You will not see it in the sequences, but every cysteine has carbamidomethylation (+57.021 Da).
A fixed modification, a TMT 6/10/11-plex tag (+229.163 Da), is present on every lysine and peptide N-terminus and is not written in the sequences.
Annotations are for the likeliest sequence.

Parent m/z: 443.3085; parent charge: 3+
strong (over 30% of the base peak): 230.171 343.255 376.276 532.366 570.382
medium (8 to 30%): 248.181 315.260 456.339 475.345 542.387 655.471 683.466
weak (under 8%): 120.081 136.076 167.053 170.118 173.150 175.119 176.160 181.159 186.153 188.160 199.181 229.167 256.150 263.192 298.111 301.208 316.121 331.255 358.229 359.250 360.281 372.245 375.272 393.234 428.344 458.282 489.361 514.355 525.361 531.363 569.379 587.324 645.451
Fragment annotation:
ion	m/z
b3	570.382
cleaved tag	230.171
y1	376.276
y3	532.366
b1	343.255
b2	456.339
b4	683.466
a4	655.471
a1	315.260
y2	475.345
a3	542.387
y4	645.451
y1-NH3	359.250
a2	428.344
y3-H2O	514.355
Potential peptides:
1. LLNLLGVK - high, 99%
PTMs: only the fixed ones
Calculated monoisotopic mass: 1326.9005 Da
Mass error: +2.4 ppm
Share of listed intensity explained: 81%
Bond coverage: 7 of 7
Precursor neutral mass: 1326.904 Da

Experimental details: The sample analysed here came from Emiliania huxleyi. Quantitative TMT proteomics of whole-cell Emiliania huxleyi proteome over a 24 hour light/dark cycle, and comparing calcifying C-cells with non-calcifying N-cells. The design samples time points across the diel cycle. Cleavage enzyme: trypsin. Acquisition details: instrument Q Exactive HF, fragmentation HCD.